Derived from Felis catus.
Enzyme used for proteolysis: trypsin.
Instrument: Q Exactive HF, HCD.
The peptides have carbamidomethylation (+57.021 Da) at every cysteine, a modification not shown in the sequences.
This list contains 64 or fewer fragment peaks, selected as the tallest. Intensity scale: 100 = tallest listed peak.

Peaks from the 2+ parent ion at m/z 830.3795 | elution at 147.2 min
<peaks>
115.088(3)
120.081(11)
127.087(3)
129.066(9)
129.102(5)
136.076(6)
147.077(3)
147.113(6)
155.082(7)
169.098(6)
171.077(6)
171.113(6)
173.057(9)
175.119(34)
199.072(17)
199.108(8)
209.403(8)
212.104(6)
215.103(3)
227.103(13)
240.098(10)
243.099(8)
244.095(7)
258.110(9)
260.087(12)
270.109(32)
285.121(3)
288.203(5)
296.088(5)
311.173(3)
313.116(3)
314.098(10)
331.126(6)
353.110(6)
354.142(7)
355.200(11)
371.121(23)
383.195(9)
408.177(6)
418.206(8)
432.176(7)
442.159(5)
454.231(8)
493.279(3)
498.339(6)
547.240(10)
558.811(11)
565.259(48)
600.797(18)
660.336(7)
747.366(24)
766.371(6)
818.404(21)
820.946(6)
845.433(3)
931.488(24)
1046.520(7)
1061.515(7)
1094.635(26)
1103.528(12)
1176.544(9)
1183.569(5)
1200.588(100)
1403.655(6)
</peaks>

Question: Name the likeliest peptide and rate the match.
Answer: ESDGAPGDLASLENER
Assignment confidence: 99%

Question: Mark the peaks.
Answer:
| m/z | ion |
|---|---|
| 127.09 | int PG-CO |
| 129.07 | int GA |
| 155.08 | int PG |
| 169.10 | int AP |
| 173.06 | int DG |
| 175.12 | y1 |
| 199.07 | b2-H2O |
| 244.10 | int EN |
| 260.09 | int SDG |
| 270.11 | int PGD |
| 314.10 | b3-H2O |
| 331.13 | int SDGA |
| 371.12 | b4-H2O |
| 383.20 | int PGDL |
| 418.21 | y3 |
| 442.16 | b5-H2O |
| 454.23 | int PGDLA |
| 600.80 | y11²⁺ |
| 660.34 | y5 |
| 747.37 | y6 |
| 818.40 | y7 |
| 931.49 | y8 |
| 1046.52 | y9 |
| 1103.53 | y10 |
| 1183.57 | y11-NH3 |
| 1200.59 | y11 |

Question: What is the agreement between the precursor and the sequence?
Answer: The m/z should be 830.3765 in theory, so the error is +3.7 ppm.

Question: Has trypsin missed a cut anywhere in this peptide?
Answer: There are none.

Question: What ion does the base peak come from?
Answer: The peak at m/z 1200.588 belongs to y11, i.e. the last 11 residues (PGDLASLENER), charge 1+.

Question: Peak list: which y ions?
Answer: y1, y3, y5, y6, y7, y8, y9, y10 and y11.